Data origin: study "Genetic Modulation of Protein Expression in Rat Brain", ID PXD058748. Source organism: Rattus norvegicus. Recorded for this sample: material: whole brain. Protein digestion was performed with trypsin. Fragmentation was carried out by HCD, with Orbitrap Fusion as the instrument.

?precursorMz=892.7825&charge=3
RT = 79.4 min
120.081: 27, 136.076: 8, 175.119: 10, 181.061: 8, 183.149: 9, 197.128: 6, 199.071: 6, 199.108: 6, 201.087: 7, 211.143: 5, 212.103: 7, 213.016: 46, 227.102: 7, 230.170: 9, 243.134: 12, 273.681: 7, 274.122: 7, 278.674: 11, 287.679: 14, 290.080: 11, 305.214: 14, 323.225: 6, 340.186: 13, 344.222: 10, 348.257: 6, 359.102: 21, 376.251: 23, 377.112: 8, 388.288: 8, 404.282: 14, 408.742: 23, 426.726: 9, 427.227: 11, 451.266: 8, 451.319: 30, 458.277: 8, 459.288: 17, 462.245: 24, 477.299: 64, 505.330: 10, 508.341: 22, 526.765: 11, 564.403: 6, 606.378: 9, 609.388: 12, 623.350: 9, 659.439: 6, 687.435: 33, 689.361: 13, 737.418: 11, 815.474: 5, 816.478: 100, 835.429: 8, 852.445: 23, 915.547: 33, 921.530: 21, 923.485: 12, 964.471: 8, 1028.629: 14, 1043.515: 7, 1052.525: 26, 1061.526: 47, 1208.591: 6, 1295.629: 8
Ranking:
1. [TMTpro]-ATPIEVLC[Carbamidomethyl]ESFPEEM[Oxidation]ATYLR | probable
Modifications: a TMTpro tag on the N-terminus, carbamidomethylation on C8 and oxidation on M15; Calculated monoisotopic mass: 2675.3147 Da; Mass error: +4.1 ppm; Share of listed intensity explained: 49%; Bond coverage: 9 of 19; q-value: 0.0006; Taxon: Rattus norvegicus; Precursor neutral mass: 2675.326 Da; Order not shown by the fragments: P3-I4, C8-M15, A16-T17, Y18-L19
Matched peaks: 175.119 = y1, 451.266 = y3, 623.350 = y5, 376.251 = b1, 477.299 = b2, 687.435 = b4, 816.478 = b5, 915.547 = b6, 1028.629 = b7, 835.429 = y7-CH4SO, 964.471 = y8-CH4SO, 1061.526 = y9-CH4SO, 1208.591 = y10-CH4SO, 1295.629 = y11-CH4SO, 459.288 = b2-H2O, 348.257 = a1, 659.439 = a4, 340.186 = int(PIE), 359.102 = int(C[Carbamidomethyl]ES-H2O), 377.112 = int(C[Carbamidomethyl]ES), 120.081 = imm(F), 136.076 = imm(Y), 305.214 = whole tag